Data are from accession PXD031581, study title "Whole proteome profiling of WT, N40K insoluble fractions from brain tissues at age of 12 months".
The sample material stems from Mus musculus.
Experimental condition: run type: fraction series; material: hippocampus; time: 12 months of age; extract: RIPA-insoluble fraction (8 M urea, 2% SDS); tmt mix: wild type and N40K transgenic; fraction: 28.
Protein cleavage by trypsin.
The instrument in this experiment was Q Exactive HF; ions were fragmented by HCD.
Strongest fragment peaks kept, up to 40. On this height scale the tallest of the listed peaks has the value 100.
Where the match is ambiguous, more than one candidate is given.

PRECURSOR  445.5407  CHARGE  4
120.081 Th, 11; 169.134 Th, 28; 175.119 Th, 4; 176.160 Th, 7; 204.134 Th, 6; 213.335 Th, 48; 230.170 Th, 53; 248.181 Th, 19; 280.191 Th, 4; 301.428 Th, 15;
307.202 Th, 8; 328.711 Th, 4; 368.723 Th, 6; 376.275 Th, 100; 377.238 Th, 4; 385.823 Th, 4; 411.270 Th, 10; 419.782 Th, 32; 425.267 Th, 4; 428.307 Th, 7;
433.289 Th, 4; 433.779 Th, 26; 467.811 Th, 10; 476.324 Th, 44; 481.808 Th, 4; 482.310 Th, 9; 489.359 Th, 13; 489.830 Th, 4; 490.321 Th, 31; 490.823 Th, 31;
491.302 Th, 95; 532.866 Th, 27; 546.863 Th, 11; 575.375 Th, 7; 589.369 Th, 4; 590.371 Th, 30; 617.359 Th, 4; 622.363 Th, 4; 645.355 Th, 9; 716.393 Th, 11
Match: (tmt)-RRNPLLLPVDK(tmt) [0.99]
Mods: a TMT 6/10/11-plex tag on the N-terminus and a TMT 6/10/11-plex tag on K11
Mass error: +2.3 ppm
Explained intensity: 53%
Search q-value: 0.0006
Protein: Son of sevenless homolog 2 (Sos2, Q02384)
Location: 99-109
Protein's organism: Mus musculus
Measured neutral mass: 1778.134 Da
Fragment ions:
376.28  y1
491.30  y2
590.37  y3
328.71  b3++
377.24  b4++
433.78  b5++
490.32  b6++
546.86  b7++
368.72  b4-NH3++
425.27  b5-NH3++
481.81  b6-NH3++
230.17  whole tag
490.82  b6++ isotope